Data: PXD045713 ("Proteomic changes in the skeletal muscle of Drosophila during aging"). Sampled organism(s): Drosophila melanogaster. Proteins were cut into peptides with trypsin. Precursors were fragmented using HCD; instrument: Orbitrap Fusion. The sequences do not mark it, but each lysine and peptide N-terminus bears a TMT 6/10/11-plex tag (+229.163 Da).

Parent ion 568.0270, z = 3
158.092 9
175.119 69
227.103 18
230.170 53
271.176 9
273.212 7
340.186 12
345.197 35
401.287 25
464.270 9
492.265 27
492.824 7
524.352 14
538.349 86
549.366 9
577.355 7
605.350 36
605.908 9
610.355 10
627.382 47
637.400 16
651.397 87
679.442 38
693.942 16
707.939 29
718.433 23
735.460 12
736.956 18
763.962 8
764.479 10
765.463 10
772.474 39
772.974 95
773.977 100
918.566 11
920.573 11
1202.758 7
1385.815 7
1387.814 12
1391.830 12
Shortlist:
1. DFLLKPEILR (prob. 99%)
Chemical formula: C75[13C]8H138N16[15N]2O19
Theoretical neutral mass: 1701.0595 Da
Mass error: -0.2 ppm
Intensity explained: 63%
Bonds covered: 8 of 9
Neutral mass: 1701.059 Da
Residues whose order the peaks leave open: P6-E7
Fragment assignments:
b7++	651.397
b5++	538.349
y1+	175.119
whole tag	230.170
y5+	627.382
y9++	679.442
b3+	605.350
b1+	345.197
b8++	707.939
b2+	492.265
y3+	401.287
b4+	718.433
PE internal	227.103
PEI internal	340.186
b9++	764.479
y5-NH3+	610.355
y8++	605.908
y7++	549.366
y1-NH3+	158.092
y2-NH3+	271.176
a2+	464.270
a3+	577.355
y6++	492.824